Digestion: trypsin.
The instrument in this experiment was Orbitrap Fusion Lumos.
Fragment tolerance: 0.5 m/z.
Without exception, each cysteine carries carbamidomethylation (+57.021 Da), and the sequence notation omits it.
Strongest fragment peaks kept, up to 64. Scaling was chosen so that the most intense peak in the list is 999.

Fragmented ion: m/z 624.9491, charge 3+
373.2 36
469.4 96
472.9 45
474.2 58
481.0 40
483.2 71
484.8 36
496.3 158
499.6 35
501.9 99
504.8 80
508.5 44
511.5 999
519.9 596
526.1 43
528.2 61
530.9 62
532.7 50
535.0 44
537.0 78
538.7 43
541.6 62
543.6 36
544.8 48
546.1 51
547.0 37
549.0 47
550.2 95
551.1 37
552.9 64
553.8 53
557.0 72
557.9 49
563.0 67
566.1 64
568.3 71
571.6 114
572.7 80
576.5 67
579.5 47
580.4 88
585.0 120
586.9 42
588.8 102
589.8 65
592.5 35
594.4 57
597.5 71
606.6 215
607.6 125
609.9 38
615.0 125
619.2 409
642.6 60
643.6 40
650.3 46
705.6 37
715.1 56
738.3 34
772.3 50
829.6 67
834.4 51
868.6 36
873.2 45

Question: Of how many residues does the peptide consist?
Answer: It contains 16 residues.

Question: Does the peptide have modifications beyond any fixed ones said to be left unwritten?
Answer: None to report.

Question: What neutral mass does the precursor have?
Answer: Using (m/z − 1.00728) × 3, the mass is 1871.825 Da.

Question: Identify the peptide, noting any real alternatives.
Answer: {"QSNDESIHQHNAHAER": 0.99}

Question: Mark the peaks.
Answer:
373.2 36 ?
469.4 96 ?
472.9 45 ?
474.2 58 ?
481.0 40 ?
483.2 71 ?
484.8 36 ?
496.3 158 ?
499.6 35 ?
501.9 99 ?
504.8 80 ?
508.5 44 ?
511.5 999 b9-H2O²⁺
519.9 596 b9²⁺
526.1 43 ?
528.2 61 ?
530.9 62 ?
532.7 50 ?
535.0 44 ?
537.0 78 ?
538.7 43 ?
541.6 62 ?
543.6 36 ?
544.8 48 ?
546.1 51 ?
547.0 37 ?
549.0 47 ?
550.2 95 y9²⁺
551.1 37 ?
552.9 64 ?
553.8 53 ?
557.0 72 ?
557.9 49 ?
563.0 67 ?
566.1 64 ?
568.3 71 ?
571.6 114 ?
572.7 80 ?
576.5 67 ?
579.5 47 ?
580.4 88 ?
585.0 120 ?
586.9 42 ?
588.8 102 b10²⁺
589.8 65 ?
592.5 35 ?
594.4 57 ?
597.5 71 ?
606.6 215 y10²⁺
607.6 125 ?
609.9 38 ?
615.0 125 ?
619.2 409 prec-H2O³⁺
642.6 60 ?
643.6 40 ?
650.3 46 ?
705.6 37 ?
715.1 56 ?
738.3 34 ?
772.3 50 ?
829.6 67 ?
834.4 51 y7
868.6 36 ?
873.2 45 ?

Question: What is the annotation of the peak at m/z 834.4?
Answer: The peak at m/z 834.4 comes from y7, that is, the last 7 residues (HNAHAER), charge 1+.

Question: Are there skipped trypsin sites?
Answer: Zero.

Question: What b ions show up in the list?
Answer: b9 and b10.